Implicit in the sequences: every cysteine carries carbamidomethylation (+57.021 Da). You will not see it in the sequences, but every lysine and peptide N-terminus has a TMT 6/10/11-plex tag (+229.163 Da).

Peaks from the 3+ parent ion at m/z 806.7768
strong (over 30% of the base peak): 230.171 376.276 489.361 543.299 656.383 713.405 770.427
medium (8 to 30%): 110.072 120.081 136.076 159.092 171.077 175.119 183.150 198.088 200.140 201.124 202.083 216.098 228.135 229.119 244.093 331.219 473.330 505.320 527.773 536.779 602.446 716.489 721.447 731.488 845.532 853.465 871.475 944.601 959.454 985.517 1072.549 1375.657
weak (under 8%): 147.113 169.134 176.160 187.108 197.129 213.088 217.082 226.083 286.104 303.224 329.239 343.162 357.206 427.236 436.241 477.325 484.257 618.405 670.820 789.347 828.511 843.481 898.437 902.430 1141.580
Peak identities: 376.28 y1 +K; 489.36 y2 +L; 602.45 y3 +I; 716.49 y4 +N; 845.53 y5 +E; 944.60 y6 +V; 853.47 y14²⁺; 331.22 b1 +T; 543.30 b3 +PD; 656.38 b4 +I; 713.41 b5 +G; 770.43 b6 +G; 871.48 b7 +T; 985.52 b8 +N; 1072.55 b9 +S; 1375.66 b12 +STD; 828.51 y5-NH3; 1141.58 b10-H2O; 303.22 a1; 843.48 a7; 198.09 TN-H2O internal; 200.14 NI-CO internal; 201.12 DI-CO internal; 202.08 NS internal; 213.09 PD internal; 216.10 TN internal; 217.08 TD internal; 226.08 EN-H2O internal; 228.14 NI internal; 229.12 DI internal; 244.09 EN internal; 343.16 VEN internal; 230.17 intact tag
Top candidate: TPDIGGTNSSTDVVENILK 99%
Modified residues: only the fixed ones
Chemical formula: C98[13C]8H178N24[15N]2O37
Calculated mass: 2417.3055 Da
Cleavages seen: 15 of 18
Protein match: Isocitrate dehydrogenase (NAD(+)) 3 non-catalytic subunit gamma, isoform A (Idh3g, Q8MT18)
Residues: 366-384
Organism: Drosophila melanogaster
Residues whose order the peaks leave open: P2-D3, S10-D12

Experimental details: Sample origin: Drosophila melanogaster. Conditions of this sample: extract: iPOND streptavidin pull-down of EdU-labelled nascent chromatin; multiplexed conditions: EdU pulse and thymidine chase replicates. Digestion protease: trypsin. The fragments were produced by HCD.